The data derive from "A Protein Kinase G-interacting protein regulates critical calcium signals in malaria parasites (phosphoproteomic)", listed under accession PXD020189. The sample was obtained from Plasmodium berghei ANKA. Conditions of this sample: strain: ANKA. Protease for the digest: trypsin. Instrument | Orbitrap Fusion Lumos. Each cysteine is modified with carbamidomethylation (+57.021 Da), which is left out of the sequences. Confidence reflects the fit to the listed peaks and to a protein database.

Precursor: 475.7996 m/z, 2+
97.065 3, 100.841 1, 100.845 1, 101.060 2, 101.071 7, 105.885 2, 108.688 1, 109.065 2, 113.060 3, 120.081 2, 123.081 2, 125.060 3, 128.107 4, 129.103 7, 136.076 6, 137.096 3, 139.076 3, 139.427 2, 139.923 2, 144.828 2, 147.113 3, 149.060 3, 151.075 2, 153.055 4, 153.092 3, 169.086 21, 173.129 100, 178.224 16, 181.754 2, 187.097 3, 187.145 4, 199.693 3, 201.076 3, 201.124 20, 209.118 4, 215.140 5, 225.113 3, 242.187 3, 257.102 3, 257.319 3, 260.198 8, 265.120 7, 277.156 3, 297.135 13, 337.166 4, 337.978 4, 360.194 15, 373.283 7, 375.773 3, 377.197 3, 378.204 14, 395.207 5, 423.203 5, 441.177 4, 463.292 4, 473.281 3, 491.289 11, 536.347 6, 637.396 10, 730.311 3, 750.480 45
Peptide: TVLTYLLK
P(correct): 99%
Molecular formula: C46H79N9O12
Theoretical neutral mass: 949.5848 Da
Precursor error: -0.2 ppm
Bond coverage: 6 of 7
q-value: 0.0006
Organism: Plasmodium berghei
Observed mass: 949.585 Da
Order not fixed by the main ion series: T1-V2
What each peak is: y1 +K (147.11) | y2 +L (260.20) | y3 +L (373.28) | y4 +Y (536.35) | y5 +T (637.40) | y6 +L (750.48) | b2 +TV (201.12) | y1-18 (129.10) | y2-18 (242.19) | a2 (173.13) | int LT-28 (187.15) | int LT (215.14) | int TY (265.12) | int YL (277.16) | int LTY-18 (360.19) | int LTY (378.20) | int LTYL (491.29) | imm(Y) (136.08)